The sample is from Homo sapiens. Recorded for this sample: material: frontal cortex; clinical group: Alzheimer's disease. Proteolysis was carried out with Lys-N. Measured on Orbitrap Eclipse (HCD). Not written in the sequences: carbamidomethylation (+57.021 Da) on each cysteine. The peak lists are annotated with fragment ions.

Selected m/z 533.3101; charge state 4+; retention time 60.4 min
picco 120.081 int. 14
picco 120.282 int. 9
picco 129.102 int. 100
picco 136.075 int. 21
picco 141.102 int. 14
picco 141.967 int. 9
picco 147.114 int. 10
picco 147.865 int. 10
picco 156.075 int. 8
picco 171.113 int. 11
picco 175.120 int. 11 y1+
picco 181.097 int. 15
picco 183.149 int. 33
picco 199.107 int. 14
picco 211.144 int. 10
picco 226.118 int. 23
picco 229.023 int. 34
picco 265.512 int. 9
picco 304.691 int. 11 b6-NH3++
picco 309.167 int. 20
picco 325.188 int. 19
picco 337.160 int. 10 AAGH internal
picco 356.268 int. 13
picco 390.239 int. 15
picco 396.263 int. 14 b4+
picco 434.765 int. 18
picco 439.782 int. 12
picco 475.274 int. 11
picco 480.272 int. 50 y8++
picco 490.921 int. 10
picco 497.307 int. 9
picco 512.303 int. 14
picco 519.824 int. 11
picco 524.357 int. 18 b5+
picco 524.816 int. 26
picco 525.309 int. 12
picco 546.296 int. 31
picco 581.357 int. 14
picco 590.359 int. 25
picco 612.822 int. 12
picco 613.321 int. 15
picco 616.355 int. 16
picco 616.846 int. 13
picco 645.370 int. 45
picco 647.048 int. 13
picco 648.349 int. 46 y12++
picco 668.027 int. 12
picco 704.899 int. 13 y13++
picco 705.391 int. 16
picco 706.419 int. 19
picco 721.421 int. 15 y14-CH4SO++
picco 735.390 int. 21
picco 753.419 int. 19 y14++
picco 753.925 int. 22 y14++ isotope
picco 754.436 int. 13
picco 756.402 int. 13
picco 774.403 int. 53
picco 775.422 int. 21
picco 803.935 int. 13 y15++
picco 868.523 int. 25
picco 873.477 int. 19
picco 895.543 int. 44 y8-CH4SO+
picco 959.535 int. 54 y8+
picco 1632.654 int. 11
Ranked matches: {"KGPLKTPIAAGHPSM(+15.99)NLLLR": "probable"}
Mods: oxidation on M15; Elemental formula: C95H164N28O25S; Calculated monoisotopic mass: 2129.2143 Da; Error: -1.4 ppm; Matched intensity: 26%; Cleavages seen: 7 of 19; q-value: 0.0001; Protein: Isocitrate dehydrogenase [NAD] subunit alpha, mitochondrial (IDH3A, P50213); Protein's organism: Homo sapiens; Precursor neutral mass: 2129.211 Da; Stretches of unproven order: K1-L4, A9-H12, P13-L19